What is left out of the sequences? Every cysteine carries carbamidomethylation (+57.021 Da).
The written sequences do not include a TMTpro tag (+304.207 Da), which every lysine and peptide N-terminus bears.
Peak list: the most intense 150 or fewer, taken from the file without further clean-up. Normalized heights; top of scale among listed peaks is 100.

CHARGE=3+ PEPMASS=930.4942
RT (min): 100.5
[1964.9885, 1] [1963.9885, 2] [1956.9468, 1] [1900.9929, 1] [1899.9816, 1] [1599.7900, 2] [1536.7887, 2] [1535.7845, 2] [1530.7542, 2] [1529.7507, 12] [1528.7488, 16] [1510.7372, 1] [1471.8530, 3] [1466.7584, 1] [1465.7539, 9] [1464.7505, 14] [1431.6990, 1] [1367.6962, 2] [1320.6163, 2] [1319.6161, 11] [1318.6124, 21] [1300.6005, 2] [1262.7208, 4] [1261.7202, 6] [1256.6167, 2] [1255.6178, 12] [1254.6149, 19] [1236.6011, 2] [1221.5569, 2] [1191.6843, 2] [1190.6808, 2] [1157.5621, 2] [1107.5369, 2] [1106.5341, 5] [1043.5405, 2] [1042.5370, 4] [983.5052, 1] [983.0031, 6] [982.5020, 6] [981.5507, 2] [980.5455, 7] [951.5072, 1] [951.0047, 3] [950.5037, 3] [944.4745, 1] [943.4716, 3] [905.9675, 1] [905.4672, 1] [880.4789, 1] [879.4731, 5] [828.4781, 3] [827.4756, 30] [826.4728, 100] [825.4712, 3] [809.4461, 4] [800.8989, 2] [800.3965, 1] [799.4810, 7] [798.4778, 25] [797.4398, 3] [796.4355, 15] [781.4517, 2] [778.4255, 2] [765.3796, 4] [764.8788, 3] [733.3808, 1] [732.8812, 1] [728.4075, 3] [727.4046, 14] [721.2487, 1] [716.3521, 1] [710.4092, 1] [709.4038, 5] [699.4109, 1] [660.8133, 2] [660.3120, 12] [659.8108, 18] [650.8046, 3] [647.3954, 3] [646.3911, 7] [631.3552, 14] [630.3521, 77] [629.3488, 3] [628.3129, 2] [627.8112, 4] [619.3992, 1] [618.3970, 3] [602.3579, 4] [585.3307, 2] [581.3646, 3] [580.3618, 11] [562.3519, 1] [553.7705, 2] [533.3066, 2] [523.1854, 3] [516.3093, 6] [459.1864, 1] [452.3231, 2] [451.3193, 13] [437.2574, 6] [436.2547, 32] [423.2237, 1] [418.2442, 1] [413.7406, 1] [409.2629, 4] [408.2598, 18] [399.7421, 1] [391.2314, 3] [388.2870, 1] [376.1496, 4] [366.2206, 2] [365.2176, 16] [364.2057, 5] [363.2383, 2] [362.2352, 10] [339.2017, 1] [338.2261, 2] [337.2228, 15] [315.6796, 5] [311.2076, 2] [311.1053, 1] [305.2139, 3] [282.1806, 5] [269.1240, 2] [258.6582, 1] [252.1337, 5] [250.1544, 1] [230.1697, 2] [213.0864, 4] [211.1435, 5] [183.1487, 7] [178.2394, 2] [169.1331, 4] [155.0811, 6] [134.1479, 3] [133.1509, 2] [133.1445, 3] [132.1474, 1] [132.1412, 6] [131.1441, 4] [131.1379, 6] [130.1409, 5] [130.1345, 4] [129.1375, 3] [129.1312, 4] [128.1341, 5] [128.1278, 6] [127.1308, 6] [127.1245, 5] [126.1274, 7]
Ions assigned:
ion	m/z
y1 +K	451.3193
y2 +E	580.3618
y3 +E	709.4038
y4 +S	796.4355
y5 +M[+15.9949]	943.4716
y6 +Y	1106.5341
y6++	553.7705
y7 +D	1221.5569
y8 +P	1318.6124
y8++	659.8108
y9 +L	1431.6990
y9++	716.3521
y10 +P	1528.7488
y10++	764.8788
y11 +A	1599.7900
y11++	800.3965
y13++ +PL	905.4672
y15 +PG	1963.9885
y15++	982.5020
b1 +G	362.2352
b3 +PG	516.3093
b4 +N	630.3521
b5 +P	727.4046
b6 +V	826.4728
b8 +PG	980.5455
b10 +PL	1190.6808
b11 +A	1261.7202
b13 +PL	1471.8530
y2-H2O	562.3519
y4-H2O	778.4255
y5-CH4SO	879.4731
y6-CH4SO	1042.5370
y7-CH4SO	1157.5621
y8-CH4SO	1254.6149
y8-H2O	1300.6005
y8-CH4SO++	627.8112
y8-H2O++	650.8046
y9-CH4SO	1367.6962
y10-CH4SO	1464.7505
y10-H2O	1510.7372
y10-CH4SO++	732.8812
y11-CH4SO	1535.7845
y15-CH4SO++	950.5037
b6-NH3	809.4461
a4	602.3579
a5	699.4109
a6	798.4778
internal PG	155.0811
internal PL-CO	183.1487
internal PL	211.1435
internal PD	213.0864
internal PGP	252.1337
internal PGN	269.1240
internal PLA	282.1806
internal YM[+15.9949]	311.1053
internal GPLA	339.2017
internal PGPL	365.2176
internal PDY	376.1496
internal PLPD	423.2237
internal PGPLA	436.2547
internal PDYM[+15.9949]	523.1854
internal PGPLAP	533.3066
intact tag	305.2139
tag reporter	126.1274
tag reporter	127.1245
tag reporter	127.1308
tag reporter	128.1278
tag reporter	128.1341
tag reporter	129.1312
tag reporter	129.1375
tag reporter	130.1345
tag reporter	130.1409
tag reporter	131.1379
tag reporter	131.1441
tag reporter	132.1412
tag reporter	132.1474
tag reporter	133.1445
tag reporter	133.1509
tag reporter	134.1479
b1 13C	363.2383
internal PGPL 13C	366.2206
internal PGPLA 13C	437.2574
y1 13C	452.3231
y2 13C	581.3646
y8-CH4SO++ 13C	628.3129
b4 13C	631.3552
y8++ 13C	660.3120
y8++ 13C2	660.8133
y3 13C	710.4092
b5 13C	728.4075
y10-CH4SO++ 13C	733.3808
y10++ 13C	765.3796
y4 13C	797.4398
a6 13C	799.4810
y11++ 13C	800.8989
b6 13C	827.4756
b6 13C2	828.4781
y5-CH4SO 13C	880.4789
y13++ 13C	905.9675
y5 13C	944.4745
y15-CH4SO++ 13C	951.0047
y15-CH4SO++ 13C2	951.5072
b8 13C	981.5507
y15++ 13C	983.0031
y15++ 13C2	983.5052
y6-CH4SO 13C	1043.5405
y6 13C	1107.5369
b10 13C	1191.6843
y8-CH4SO 13C	1255.6178
y8-CH4SO 13C2	1256.6167
b11 13C	1262.7208
y8 13C	1319.6161
y8 13C2	1320.6163
y10-CH4SO 13C	1465.7539
y10-CH4SO 13C2	1466.7584
y10 13C	1529.7507
y10 13C2	1530.7542
y11-CH4SO 13C	1536.7887
y15 13C	1964.9885
Peptide call: GPGNPVPGPLAPLPDYM[+15.9949]SEEK
Certainty: 0.99
Runners-up: nothing close
Chemical formula: C113[13C]14H199N25[15N]4O38S
Mass error: +0.2 ppm
Cleavages seen: 17 of 20
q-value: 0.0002
Precursor neutral mass: 2788.461 Da

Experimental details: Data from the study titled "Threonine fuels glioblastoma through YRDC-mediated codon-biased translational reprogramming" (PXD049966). Sample origin: Homo sapiens. Experimental condition: strain: GSC456; material: glioblastoma stem cells; health: glioblastoma; fraction: 04. The proteins were cleaved with trypsin. Instrument and fragmentation method: Orbitrap Fusion Lumos, HCD.